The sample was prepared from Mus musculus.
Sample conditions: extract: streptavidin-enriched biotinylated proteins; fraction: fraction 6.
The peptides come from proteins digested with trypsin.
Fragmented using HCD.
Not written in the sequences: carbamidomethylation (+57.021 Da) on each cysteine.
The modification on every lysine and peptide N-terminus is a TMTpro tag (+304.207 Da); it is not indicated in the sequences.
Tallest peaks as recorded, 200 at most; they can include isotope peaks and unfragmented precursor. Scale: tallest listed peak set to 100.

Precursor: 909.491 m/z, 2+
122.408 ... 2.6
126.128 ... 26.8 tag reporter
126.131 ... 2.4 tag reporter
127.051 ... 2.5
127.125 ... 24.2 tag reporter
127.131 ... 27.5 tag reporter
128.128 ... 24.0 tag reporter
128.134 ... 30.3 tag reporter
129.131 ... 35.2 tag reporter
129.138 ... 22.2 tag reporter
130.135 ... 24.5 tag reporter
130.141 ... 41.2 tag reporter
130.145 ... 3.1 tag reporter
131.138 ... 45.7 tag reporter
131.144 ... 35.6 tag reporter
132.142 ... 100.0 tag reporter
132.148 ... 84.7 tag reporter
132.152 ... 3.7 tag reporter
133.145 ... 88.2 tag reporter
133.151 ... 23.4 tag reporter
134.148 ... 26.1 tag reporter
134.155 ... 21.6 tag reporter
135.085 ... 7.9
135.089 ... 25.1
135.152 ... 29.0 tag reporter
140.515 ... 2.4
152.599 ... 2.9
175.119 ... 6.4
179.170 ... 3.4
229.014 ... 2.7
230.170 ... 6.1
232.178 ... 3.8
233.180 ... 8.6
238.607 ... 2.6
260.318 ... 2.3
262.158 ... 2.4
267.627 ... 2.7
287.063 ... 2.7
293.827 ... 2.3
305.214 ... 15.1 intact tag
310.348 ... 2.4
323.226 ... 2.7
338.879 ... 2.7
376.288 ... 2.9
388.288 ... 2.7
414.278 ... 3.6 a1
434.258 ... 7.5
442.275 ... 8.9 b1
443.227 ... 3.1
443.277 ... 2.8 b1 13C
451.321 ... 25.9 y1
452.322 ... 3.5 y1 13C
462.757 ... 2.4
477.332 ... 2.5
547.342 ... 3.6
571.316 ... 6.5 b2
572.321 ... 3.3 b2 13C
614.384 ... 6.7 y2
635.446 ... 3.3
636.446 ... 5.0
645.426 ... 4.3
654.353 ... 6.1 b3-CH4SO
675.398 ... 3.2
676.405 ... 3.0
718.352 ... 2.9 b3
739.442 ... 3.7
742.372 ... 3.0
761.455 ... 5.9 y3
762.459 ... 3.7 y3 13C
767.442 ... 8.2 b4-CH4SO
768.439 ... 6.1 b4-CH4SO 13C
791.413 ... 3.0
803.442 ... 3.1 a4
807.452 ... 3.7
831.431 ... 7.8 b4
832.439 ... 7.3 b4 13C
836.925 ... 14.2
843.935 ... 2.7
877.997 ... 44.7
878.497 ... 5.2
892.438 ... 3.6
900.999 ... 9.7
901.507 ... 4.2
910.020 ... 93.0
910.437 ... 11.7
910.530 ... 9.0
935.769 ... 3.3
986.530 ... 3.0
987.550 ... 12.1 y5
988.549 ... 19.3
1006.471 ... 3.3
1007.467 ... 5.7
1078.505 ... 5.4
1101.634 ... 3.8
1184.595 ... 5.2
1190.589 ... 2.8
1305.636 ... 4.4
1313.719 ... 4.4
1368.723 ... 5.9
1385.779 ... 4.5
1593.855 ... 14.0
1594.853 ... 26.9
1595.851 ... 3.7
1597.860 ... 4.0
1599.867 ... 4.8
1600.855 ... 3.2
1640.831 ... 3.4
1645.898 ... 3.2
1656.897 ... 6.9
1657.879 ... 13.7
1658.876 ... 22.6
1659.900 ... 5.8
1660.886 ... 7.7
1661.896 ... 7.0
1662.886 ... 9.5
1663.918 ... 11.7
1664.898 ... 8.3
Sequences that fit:
- HEM(ox)LPEFYK (confidence 0.99)
Monoisotopic mass: 1816.9679 Da; Explained intensity: 60%; Cleavages seen: 7 of 8; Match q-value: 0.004; Protein: Cullin-associated NEDD8-dissociated protein 1 (Cand1, Q6ZQ38); Protein positions: 365-373; Taxon: Mus musculus; Measured neutral mass: 1816.967 Da